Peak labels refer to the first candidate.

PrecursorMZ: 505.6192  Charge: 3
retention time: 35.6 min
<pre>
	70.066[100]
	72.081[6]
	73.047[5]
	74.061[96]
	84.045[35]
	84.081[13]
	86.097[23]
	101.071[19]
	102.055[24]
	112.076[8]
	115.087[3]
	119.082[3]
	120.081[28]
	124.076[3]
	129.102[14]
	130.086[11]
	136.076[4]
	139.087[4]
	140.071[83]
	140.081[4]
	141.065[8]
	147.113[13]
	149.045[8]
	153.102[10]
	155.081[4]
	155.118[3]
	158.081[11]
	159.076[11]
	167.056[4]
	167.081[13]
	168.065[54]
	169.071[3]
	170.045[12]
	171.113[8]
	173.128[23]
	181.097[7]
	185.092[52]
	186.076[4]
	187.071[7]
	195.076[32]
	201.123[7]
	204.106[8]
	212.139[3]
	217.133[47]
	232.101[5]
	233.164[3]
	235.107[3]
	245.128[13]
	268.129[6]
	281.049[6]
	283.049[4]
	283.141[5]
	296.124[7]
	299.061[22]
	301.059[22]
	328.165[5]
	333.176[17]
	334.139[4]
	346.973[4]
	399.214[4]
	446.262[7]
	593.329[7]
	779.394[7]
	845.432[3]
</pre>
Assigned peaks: 147.11 [y1], 74.06 [y1(2+)], 201.12 [b2], 129.10 [y1-H2O], 130.09 [y1-NH3], 173.13 [a2], 70.07 [Imm-P], 72.08 [Imm-V], 84.08 [Imm-K-NH3], 86.10 [Imm-L/I]
First choice: TVAVTAGASTPTPITK
Estimated confidence: 60%
Next best: anything else - 40%
Precursor neutral mass: 1513.836 Da
Likely also present: TEADFLGEK, charge 2, m/z 505.25; its peaks: 333.18 [y3], 446.26 [y4], 593.33 [y5], 779.39 [y7]

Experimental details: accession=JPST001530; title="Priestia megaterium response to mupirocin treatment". Species of origin: Priestia megaterium NBRC 15308 = ATCC 14581. Recorded for this sample: strain: NBRC 15308 (ATCC 14581). Proteins were proteolysed with trypsin. These spectra were measured on Q Exactive.